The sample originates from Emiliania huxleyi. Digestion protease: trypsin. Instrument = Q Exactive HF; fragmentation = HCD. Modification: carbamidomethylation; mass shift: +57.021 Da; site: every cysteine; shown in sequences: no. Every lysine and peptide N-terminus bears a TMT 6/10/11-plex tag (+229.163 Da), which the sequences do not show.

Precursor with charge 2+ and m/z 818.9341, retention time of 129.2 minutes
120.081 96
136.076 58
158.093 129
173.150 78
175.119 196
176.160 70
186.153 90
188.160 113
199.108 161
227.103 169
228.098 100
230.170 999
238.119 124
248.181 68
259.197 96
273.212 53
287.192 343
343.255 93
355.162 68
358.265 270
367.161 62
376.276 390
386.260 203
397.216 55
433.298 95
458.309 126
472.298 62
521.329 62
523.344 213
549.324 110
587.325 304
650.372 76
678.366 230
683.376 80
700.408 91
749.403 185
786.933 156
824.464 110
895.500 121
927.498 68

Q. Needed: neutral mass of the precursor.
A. 1635.854 Da, obtained as 2 × (m/z − 1.00728).

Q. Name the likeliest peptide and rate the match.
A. GVYEAPGM(ox)ELLGR, probability 0.99

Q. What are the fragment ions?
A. cleaved tag 230.170 | b(1) 287.192 | a(2) 358.265 | b(4) 678.366 | b(2) 386.260 | y(1) 175.119 | b(5) 749.403 | prec-CH4SO^2+ 786.933 | y(1)-NH3 158.093 | y(4) 458.309 | y(9)-CH4SO 895.500 | y(8)-CH4SO 824.464 | b(3) 549.324 | a(1) 259.197 | a(4) 650.372 | int EAPG 355.162 | a(3) 521.329 | imm Y 136.076